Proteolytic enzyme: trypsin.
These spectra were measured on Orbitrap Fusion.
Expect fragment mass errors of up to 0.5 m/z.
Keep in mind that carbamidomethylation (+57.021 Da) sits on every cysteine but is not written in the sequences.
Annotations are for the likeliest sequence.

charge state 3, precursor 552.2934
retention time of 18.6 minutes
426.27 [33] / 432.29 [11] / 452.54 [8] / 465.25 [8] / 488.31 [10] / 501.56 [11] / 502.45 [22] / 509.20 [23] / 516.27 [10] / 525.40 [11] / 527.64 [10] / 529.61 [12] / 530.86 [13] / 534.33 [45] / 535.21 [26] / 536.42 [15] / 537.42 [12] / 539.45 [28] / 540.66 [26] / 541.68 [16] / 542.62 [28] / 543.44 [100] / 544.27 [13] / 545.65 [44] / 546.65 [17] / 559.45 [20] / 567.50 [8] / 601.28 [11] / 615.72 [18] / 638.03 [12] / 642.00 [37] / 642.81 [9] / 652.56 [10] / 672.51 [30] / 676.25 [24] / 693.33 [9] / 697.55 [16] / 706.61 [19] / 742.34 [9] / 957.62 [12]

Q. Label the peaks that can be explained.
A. y4 (426.27); y5 +L (539.45); y6 +I (652.56); y11++ (642.00); y12++ +E (706.61); b9++ (502.45); b11++ +IL (615.72); b13++ +GG (672.51)

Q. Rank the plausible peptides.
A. GSVEPDRYVILGGHR (confidence 99%)